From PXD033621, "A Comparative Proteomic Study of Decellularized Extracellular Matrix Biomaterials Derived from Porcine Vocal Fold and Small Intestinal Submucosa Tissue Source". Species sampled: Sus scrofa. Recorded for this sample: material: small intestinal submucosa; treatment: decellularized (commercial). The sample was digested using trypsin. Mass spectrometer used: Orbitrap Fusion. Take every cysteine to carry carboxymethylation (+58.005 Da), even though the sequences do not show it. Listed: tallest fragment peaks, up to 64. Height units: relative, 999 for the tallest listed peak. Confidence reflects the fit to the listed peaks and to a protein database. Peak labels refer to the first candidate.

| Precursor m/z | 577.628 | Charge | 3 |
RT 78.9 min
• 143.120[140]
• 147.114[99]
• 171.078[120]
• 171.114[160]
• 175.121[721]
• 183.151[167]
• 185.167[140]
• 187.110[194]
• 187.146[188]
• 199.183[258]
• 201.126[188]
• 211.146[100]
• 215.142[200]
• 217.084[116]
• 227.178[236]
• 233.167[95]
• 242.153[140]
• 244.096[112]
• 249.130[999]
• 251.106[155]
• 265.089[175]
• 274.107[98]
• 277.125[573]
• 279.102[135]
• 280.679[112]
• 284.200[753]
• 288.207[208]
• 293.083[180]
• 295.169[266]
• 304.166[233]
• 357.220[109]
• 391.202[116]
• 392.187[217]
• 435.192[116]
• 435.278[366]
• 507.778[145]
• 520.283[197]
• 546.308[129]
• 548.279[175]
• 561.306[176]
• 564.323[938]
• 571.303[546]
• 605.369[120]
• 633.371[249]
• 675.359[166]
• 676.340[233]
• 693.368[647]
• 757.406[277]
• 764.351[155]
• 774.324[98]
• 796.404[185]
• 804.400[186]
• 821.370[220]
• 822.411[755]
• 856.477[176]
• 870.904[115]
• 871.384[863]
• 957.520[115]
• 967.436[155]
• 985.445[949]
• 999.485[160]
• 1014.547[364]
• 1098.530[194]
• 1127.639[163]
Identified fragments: 985.45 [y_7]; 564.32 [y_4]; 822.41 [y_6]; 175.12 [y_1]; 693.37 [y_5]; 435.28 [y_3]; 633.37 [b_5]; 676.34 [y_5-NH3]; 392.19 [internal-DYL]; 288.21 [y_2]; 520.28 [b_4]; 1098.53 [y_8]; 804.40 [y_6-H2O]; 675.36 [y_5-H2O]; 967.44 [y_7-H2O]; 546.31 [y_4-H2O]; 357.22 [b_3]
ID: IKDYLLM[+31.9898]EEEFIR
Confidence in the match: 90%
Mods: dioxidation on M7 | Explained intensity: 38% | Bonds covered: 10 of 12 | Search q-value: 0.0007 | Precursor neutral mass: 1729.862 Da